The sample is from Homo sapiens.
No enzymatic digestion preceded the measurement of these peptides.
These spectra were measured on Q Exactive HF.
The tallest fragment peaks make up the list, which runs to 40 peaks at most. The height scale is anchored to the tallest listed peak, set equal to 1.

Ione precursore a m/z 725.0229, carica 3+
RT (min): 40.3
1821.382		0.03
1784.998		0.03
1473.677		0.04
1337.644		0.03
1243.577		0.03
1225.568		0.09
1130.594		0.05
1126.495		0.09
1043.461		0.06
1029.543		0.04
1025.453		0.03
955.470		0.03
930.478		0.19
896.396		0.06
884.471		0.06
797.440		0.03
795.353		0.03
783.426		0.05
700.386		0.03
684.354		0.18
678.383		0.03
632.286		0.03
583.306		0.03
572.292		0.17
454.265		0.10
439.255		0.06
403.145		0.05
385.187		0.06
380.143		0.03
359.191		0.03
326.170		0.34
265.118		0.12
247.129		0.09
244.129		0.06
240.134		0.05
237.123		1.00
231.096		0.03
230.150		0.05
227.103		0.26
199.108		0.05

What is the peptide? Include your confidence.
1. TYDDATKTFTVTEKPEVID (99%)

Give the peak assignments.
199.108,internal-PE-28
227.103,internal-PE
230.150,internal-TK
231.096,internal-TE
237.123,a2
247.129,y2
265.118,b2
326.170,internal-PEV
359.191,internal-TEK
380.143,b3
403.145,internal-DDAT
439.255,internal-PEVI
454.265,internal-KPEV
572.292,y5
700.386,y6
795.353,b7
896.396,b8
930.478,y8
955.470,b17-17(2+)
1025.453,b9-18
1029.543,y9
1043.461,b9
1126.495,b10-18
1130.594,y10
1225.568,b11-18
1243.577,b11
1473.677,b13

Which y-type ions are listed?
y2, y5, y6, y8, y9 and y10.

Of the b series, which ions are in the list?
b2, b3, b7, b8, b9, b11 and b13.

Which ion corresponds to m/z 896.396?
That peak, m/z 896.396, is b8: the first 8 residues (TYDDATKT), charge 1+.